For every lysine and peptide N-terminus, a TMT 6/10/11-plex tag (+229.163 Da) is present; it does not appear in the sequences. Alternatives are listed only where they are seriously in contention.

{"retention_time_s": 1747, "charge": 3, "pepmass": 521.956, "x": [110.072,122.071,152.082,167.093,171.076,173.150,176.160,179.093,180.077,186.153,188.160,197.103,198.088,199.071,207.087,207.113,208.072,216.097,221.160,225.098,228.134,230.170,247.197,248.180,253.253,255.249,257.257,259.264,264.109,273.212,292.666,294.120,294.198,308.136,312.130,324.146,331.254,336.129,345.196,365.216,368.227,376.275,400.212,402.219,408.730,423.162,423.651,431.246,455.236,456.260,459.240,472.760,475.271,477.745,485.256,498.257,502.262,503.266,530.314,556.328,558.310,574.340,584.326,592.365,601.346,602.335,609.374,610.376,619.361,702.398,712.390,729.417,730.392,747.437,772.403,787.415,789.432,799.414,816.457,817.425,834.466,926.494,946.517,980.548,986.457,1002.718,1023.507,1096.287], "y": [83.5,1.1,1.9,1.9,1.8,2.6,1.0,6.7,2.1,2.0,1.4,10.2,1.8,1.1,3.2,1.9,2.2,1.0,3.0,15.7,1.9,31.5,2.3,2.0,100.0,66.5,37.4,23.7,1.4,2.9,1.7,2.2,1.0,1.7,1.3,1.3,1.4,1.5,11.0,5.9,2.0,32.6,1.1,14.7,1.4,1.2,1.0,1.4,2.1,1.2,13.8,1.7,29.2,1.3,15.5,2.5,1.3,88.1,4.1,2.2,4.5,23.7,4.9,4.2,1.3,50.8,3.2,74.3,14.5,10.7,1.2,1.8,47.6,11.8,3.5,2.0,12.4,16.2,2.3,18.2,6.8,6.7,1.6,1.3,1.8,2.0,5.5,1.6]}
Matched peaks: 503.266 b3, 110.072 imm. H, 610.376 y3, 602.335 b4, 730.392 b5, 376.275 y1, 230.170 cleaved tag, 475.271 a3, 574.340 a4, 817.425 b6, 799.414 b6-H2O, 225.098 internal SH, 485.256 b3-H2O, 402.219 b2, 789.432 a6, 747.437 y4, 345.196 b1, 702.398 a5, 197.103 internal SH-CO, 834.466 y5, 365.216 y4-H2O^2, 1023.507 b8-H2O, 584.326 b4-H2O, 592.365 y3-H2O, 207.087 internal SH-H2O, 816.457 y5-H2O, 294.120 internal SHS-H2O, 228.134 internal VQ, 198.088 internal QS-H2O, 729.417 y4-H2O, 472.760 y6-H2O^2, 408.730 y5-H2O^2, 312.130 internal SHS, 477.745 b7^2, 216.097 internal QS
Proposed sequence: DGTVQSHSFK
ID confidence: 99%
Molecular formula: C63[13C]8H112N16[15N]2O21; Residues the ladder does not order: S8-F9

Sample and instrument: organism=Lathyrus oleraceus subsp. oleraceus. Conditions of this sample: material: seed protein isolate. The digest was prepared with trypsin. Instrument = Q Exactive.